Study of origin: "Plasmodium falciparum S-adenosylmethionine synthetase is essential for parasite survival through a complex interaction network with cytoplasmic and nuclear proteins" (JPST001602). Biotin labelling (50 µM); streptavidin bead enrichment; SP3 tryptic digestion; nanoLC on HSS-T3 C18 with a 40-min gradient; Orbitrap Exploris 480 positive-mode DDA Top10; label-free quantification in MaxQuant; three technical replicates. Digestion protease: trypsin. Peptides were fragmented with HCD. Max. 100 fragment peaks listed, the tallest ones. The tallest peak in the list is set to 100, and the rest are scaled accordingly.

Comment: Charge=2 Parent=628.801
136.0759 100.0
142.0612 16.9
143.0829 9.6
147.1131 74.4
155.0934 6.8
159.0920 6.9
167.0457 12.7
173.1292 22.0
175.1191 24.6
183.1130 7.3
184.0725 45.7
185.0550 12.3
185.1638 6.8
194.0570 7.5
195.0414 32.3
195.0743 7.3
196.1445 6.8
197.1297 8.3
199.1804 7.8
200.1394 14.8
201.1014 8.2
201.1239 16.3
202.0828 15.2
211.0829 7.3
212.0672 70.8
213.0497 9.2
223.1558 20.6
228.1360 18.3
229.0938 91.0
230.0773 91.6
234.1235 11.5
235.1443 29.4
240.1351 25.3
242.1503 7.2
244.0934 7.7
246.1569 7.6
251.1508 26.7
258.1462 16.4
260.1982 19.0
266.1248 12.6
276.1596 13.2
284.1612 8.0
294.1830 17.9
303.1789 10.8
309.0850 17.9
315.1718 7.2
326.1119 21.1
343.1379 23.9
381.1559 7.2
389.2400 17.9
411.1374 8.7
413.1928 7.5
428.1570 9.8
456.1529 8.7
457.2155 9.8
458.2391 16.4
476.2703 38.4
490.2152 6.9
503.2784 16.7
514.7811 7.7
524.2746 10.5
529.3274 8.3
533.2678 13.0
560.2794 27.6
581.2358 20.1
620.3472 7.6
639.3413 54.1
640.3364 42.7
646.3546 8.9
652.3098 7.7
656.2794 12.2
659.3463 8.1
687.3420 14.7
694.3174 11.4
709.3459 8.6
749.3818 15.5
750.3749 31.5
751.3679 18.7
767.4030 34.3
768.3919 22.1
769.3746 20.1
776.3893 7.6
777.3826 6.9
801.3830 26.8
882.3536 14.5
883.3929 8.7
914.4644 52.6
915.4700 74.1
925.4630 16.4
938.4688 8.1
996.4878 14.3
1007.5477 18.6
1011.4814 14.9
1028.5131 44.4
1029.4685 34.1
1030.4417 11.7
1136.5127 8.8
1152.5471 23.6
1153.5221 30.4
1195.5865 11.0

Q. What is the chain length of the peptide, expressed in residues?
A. Residue count: 10.

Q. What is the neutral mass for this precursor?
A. Taking the proton mass 1.00728 off the m/z and then multiplying by 2 gives 1255.587 Da.

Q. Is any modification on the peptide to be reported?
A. Negative.

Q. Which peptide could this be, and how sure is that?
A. NNNFQYSLEK (prob. 99%)

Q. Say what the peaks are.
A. 136.0759 Y immonium, 147.1131 y1, 201.1014 a2, 211.0829 b2-H2O, 212.0672 b2-NH3, 229.0938 b2, 258.1462 y2-H2O, 276.1596 y2, 326.1119 b3-NH3, 343.1379 b3, 389.2400 y3, 476.2703 y4, 639.3413 y5, 749.3818 y6-H2O, 750.3749 y6-NH3, 767.4030 y6, 914.4644 y7, 1011.4814 y8-NH3, 1028.5131 y8

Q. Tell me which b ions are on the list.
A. b2 and b3.

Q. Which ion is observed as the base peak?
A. m/z 136.0759 is Y immonium: the immonium ion of tyrosine.

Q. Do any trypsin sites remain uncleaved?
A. Zero missed sites.